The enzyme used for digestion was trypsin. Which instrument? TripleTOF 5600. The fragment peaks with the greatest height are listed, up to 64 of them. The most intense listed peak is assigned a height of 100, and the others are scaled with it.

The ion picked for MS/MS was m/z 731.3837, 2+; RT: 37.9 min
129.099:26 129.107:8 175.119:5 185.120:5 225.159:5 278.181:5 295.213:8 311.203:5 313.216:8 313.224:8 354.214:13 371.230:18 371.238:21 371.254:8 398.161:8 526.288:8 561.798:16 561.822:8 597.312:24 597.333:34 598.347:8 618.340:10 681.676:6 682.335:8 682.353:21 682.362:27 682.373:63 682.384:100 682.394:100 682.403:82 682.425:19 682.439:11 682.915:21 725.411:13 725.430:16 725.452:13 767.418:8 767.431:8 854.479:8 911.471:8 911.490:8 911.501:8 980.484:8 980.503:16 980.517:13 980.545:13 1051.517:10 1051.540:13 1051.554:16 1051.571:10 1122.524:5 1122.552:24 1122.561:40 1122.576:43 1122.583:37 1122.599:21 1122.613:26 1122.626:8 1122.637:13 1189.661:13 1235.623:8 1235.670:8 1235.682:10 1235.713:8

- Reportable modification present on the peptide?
  Yes, this peptide carries phosphorylation on S5.

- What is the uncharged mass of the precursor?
  1460.753 Da, found by subtracting 1.00728 from the m/z and multiplying the difference by 2.

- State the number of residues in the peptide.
  13 residues long.

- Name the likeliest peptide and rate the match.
  KLAAS(+79.97)GEKPEPVR, probability 99%

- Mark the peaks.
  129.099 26 ?
129.107 8 ?
175.119 5 y1
185.120 5 ?
225.159 5 b2-NH3
278.181 5 ?
295.213 8 b3-H2O
311.203 5 ?
313.216 8 ?
313.224 8 b3
354.214 13 y3-NH3
371.230 18 ?
371.238 21 y3
371.254 8 ?
398.161 8 ?
526.288 8 y10-H3PO4(2+)
561.798 16 y11-H3PO4(2+)
561.822 8 ?
597.312 24 ?
597.333 34 y5
598.347 8 ?
618.340 10 y12-H3PO4(2+)
681.676 6 ?
682.335 8 ?
682.353 21 ?
682.362 27 ?
682.373 63 ?
682.384 100 prec-H3PO4(2+)
682.394 100 ?
682.403 82 ?
682.425 19 ?
682.439 11 ?
682.915 21 ?
725.411 13 ?
725.430 16 y6
725.452 13 ?
767.418 8 ?
767.431 8 b8-H3PO4
854.479 8 y7
911.471 8 ?
911.490 8 y8
911.501 8 ?
980.484 8 ?
980.503 16 ?
980.517 13 y9-H3PO4
980.545 13 ?
1051.517 10 ?
1051.540 13 ?
1051.554 16 y10-H3PO4
1051.571 10 ?
1122.524 5 ?
1122.552 24 ?
1122.561 40 ?
1122.576 43 ?
1122.583 37 y11-H3PO4
1122.599 21 ?
1122.613 26 ?
1122.626 8 ?
1122.637 13 ?
1189.661 13 b12-H3PO4
1235.623 8 ?
1235.670 8 y12-H3PO4
1235.682 10 ?
1235.713 8 ?

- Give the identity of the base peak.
  The ion prec-H3PO4(2+) accounts for m/z 682.384: the whole peptide after loss of phosphoric acid.

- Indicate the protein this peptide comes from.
  Uncharacterized protein (CHLRE_08g360900v5, A8J493), residues 65 to 77.

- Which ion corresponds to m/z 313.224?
  The ion b3 gives the peak at m/z 313.224; it corresponds to the first 3 residues (KLA), charge 1+.